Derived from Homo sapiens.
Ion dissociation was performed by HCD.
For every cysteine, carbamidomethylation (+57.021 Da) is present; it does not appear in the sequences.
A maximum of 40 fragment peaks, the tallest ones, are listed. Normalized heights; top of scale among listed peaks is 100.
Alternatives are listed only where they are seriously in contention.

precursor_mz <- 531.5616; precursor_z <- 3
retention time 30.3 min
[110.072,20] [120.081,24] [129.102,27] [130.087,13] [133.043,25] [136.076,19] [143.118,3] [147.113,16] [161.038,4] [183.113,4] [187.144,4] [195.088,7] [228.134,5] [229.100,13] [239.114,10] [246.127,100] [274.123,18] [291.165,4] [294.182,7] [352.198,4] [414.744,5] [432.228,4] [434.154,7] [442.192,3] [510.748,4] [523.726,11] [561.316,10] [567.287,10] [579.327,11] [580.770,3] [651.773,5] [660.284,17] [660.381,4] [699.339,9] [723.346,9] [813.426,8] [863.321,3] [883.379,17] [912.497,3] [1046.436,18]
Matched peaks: 147.113 -> y1 +K; 294.182 -> y2 +F; 723.346 -> y5 +HEY; 883.379 -> y6 +C; 442.192 -> y6++; 1046.436 -> y7 +Y; 523.726 -> y7++; 660.284 -> y9++ +CL; 274.123 -> b2 +CL; 434.154 -> b3 +C; 129.102 -> y1-H2O; 130.087 -> y1-NH3; 651.773 -> y9-NH3++; 133.043 -> a1; 246.127 -> a2; 110.072 -> immonium H; 120.081 -> immonium F; 136.076 -> immonium Y
Leading candidate: CLCLYCHEYFK
Estimated probability: 99%
Modifications: only the fixed ones | Calculated monoisotopic mass: 1591.6622 Da | Precursor error: +0.5 ppm | Intensity explained: 73% | Protein match: Protein S100-A3 (S100A3, P33764) | Organism: Homo sapiens | Observed mass: 1591.663 Da | Order not shown by the fragments: C1-L2, H7-Y9